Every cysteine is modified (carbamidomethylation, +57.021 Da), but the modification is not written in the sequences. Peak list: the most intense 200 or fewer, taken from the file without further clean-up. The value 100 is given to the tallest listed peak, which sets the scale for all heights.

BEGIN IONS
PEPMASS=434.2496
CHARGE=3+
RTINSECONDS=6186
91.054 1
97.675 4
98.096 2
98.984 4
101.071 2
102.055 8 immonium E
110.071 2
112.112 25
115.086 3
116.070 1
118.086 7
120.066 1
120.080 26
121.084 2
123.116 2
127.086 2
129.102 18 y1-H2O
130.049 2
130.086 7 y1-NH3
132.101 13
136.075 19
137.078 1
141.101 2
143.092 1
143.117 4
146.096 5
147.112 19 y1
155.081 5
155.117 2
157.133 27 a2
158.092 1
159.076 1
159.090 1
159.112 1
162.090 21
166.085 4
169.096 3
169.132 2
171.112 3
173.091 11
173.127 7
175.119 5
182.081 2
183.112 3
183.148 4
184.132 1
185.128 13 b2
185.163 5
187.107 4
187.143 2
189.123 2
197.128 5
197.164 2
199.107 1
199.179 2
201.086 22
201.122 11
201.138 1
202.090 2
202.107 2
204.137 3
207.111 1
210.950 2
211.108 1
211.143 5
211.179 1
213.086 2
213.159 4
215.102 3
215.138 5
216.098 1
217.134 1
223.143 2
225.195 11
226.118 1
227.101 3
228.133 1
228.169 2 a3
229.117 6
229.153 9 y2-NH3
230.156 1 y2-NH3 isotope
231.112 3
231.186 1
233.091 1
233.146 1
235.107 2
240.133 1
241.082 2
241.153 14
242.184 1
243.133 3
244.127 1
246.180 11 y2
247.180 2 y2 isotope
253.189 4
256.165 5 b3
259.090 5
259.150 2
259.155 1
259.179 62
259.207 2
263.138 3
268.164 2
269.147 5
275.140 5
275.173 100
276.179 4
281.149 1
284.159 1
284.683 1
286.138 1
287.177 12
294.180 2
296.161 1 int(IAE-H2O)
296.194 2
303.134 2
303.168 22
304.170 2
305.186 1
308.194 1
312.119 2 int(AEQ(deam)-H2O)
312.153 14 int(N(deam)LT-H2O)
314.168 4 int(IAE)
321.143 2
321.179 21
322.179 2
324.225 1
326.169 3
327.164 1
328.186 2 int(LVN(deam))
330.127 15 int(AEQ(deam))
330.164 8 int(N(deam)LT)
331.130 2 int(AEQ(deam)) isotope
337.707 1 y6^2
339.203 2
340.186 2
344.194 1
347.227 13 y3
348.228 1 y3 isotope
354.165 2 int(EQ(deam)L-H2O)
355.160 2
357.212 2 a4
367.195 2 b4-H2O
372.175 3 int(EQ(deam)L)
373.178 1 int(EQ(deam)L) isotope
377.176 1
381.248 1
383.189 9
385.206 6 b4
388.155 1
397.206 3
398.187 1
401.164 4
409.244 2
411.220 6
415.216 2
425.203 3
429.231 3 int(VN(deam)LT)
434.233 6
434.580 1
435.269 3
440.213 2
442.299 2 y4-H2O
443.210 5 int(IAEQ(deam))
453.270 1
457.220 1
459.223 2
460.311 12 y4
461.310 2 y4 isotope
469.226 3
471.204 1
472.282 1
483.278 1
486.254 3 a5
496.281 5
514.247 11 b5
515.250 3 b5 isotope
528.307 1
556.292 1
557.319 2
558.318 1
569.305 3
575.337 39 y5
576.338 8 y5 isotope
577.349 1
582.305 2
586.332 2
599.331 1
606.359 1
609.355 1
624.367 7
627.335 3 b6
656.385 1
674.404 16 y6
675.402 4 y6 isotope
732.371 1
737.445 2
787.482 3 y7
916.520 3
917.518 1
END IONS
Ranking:
1. AIAEQ(deam)LVN(deam)LTVK [0.99]
Modifications: deamidation on Q5 and deamidation on N8
Elemental formula: C58H101N13O20
Theoretical neutral mass: 1299.7286 Da
Explained intensity: 30%
Order not fixed by the main ion series: A1-I2

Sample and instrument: The proteins had been digested by trypsin. Fragmentation by HCD; spectra measured on Q Exactive Plus.